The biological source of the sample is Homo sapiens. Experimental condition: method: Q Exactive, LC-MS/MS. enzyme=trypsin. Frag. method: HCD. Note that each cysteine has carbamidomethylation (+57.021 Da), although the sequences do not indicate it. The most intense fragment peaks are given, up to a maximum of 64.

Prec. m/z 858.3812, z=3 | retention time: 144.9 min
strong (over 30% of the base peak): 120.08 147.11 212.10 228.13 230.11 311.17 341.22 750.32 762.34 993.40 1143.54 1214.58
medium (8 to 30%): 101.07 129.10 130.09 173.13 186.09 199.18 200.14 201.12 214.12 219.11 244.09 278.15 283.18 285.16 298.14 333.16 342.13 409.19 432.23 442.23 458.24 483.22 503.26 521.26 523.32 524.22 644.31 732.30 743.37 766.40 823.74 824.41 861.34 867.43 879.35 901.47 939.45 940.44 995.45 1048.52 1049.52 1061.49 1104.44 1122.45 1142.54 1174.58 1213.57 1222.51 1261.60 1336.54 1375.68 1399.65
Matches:
1) GATVFANVAGDSFNTQNEPEDMMK | fairly confident, 90%
Modifications: none
Molecular formula: C108H165N29O40S2
Theoretical neutral mass: 2572.1210 Da
Precursor error: +0.3 ppm
Matched intensity: 58%
Organism: Homo sapiens
Observed mass: 2572.122 Da
Residues whose order the peaks leave open: G1-T3, V4-N14, T15-Q16, P19-E20
Ion assignments:
y6	750.32
imm. F	120.08
y8	993.40
b3	230.11
b3-H2O	212.10
internal VAG	228.13
b4-H2O	311.17
y1	147.11
internal PED	342.13
a2	101.07
y3	409.19
y1-H2O	129.10
y2	278.15
y4	524.22
y7	879.35
y9-NH3	1104.44
internal ANV	285.16
b8-NH3	743.37
internal TV	201.12
internal NE	244.09
internal NV	214.12
y10	1222.51
y7-H2O	861.34
y1-NH3	130.09
internal TV-CO	173.13
b5-H2O	458.24
internal AN	186.09
internal FAN	333.16
b7-NH3	644.31
internal VFAN	432.23
y6-H2O	732.30
internal FA	219.11